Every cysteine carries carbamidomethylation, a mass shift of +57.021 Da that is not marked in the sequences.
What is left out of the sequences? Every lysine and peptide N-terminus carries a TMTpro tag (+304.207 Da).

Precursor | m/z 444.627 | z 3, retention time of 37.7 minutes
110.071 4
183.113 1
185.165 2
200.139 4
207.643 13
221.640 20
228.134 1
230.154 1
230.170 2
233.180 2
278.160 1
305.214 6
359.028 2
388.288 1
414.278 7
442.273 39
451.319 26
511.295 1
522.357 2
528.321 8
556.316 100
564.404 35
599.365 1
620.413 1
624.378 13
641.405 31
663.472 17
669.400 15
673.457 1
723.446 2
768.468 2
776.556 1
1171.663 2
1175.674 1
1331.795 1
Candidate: GGHLVLK 0.95
PTMs: only the fixed ones
Elemental formula: C49[13C]14H108N12[15N]4O14
Calculated mass: 1330.8582 Da
Share of listed intensity explained: 67%
Source protein: Transmembrane protein 143 (Tmem143, D3ZSD8)
Protein positions: 243-249
Neutral mass: 1330.859 Da
Assignments: {"b3": 556.316, "y2": 564.404, "a4": 641.405, "y1": 451.319, "y3": 663.472, "b4": 669.400, "a3": 528.321, "tag ion": 305.214, "imm(H)": 110.071, "b5": 768.468, "y4": 776.556}

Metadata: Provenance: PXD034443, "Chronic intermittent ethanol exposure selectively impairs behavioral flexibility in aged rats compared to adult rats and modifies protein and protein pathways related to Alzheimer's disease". Material from Rattus norvegicus was analysed. Experimental condition: material: hippocampus; time: aged (70 weeks old at start); tmt mix: ethanol gavage and water gavage rats; fraction: 14. Proteolytic enzyme: trypsin. The mass spectrometer used for acquisition was Q Exactive HF.